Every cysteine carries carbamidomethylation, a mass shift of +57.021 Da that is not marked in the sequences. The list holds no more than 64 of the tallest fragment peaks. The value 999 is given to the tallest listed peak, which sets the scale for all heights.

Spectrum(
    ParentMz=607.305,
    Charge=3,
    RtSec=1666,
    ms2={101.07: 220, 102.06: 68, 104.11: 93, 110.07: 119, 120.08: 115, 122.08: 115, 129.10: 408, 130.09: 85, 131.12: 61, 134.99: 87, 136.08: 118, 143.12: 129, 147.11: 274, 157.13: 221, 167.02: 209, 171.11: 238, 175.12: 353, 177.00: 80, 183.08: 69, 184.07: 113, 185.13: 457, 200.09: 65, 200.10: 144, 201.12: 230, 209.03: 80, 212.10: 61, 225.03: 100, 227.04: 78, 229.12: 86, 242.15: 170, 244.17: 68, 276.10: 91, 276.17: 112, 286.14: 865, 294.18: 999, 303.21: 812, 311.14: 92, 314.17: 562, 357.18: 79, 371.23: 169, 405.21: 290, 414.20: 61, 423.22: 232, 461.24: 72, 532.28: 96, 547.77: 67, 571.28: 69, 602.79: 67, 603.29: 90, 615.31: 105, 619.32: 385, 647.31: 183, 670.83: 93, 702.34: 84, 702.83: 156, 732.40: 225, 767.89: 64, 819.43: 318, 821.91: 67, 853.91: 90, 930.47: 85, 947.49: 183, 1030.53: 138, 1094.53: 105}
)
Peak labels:
mz,ion
286.14,b_3
303.21,y_2
619.32,y_5
175.12,y_1
819.43,y_7
171.11,b_2
732.40,y_6
101.07,imm(Q)
947.49,y_8
647.31,y_11^2
702.83,y_12-17^2
1030.53,y_9-64
143.12,a_2
1094.53,y_9
615.31,y_11-64^2
532.28,y_4
603.29,y_10-17^2
853.91,y_15^2
930.47,y_8-17
702.34,y_12-18^2
357.18,internal DLQ
602.79,y_10-18^2
821.91,y_15-64^2
547.77,y_9^2
767.89,y_13^2
414.20,internal GDLQ
Best hit: LGDLQAQM(ox)QSLSNDKR
Conf.: confident
Modifications: oxidation on M8
Theoretical neutral mass: 1818.8894 Da
Backbone bonds with an ion: 12 of 15
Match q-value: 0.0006
Order not fixed by the main ion series: L4-Q5, A6-Q7, N13-D14

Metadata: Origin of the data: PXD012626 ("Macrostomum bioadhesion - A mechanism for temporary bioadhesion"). The sample material stems from Macrostomum lignano. The sample: strain: DV1. Peptides were produced with trypsin as the protease. Fragmentation was carried out by HCD, with Q Exactive as the instrument.